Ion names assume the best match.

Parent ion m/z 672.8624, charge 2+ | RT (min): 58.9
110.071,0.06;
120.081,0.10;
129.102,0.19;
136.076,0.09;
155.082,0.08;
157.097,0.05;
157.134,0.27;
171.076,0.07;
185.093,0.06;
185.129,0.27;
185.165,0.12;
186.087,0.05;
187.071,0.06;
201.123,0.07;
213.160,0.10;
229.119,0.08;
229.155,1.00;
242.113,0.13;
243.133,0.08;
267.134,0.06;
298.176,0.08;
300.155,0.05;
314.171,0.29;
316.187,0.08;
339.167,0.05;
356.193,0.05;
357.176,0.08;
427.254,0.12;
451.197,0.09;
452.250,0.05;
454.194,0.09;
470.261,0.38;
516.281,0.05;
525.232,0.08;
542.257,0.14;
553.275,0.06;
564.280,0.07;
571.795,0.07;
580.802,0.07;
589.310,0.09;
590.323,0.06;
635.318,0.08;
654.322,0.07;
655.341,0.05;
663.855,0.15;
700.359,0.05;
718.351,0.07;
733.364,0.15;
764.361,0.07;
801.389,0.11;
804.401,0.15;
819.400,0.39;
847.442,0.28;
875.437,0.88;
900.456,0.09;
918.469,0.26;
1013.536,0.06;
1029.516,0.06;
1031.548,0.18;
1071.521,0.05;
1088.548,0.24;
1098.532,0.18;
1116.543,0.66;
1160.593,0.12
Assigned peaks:
- imm H, 110.07
- imm F, 120.08
- a2, 157.13
- b2, 185.13
- y2, 267.13
- b3, 314.17
- b4, 427.25
- y9 2+, 516.28
- y10-H2O 2+, 571.80
- y10 2+, 580.80
- y5, 589.31
- b11 2+, 590.32
- p-H2O 2+, 663.86
- y6, 718.35
- y7-H2O, 801.39
- y7, 819.40
- y8-H2O, 900.46
- y8, 918.47
- y9-H2O, 1013.54
- y9, 1031.55
- y10, 1160.59
Best hit: ALELVTEKGHTF
Certainty: 0.99
Other candidates: none in contention
PTMs: none
Chemical formula: C61H97N15O19
Monoisotopic mass: 1343.7085 Da
Precursor mass error: +1.3 ppm
Matched intensity: 31%
Backbone bonds with an ion: 8 of 11
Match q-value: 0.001
Species: Homo sapiens
Residues whose order the peaks leave open: A1-L2, K8-H10

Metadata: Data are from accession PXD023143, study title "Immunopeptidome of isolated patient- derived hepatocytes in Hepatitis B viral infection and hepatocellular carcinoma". In terms of species, the sample is from Homo sapiens. The peptides under study were measured in the absence of a protease digestion step. Fragment spectra were generated by HCD and measured on Orbitrap Fusion Lumos.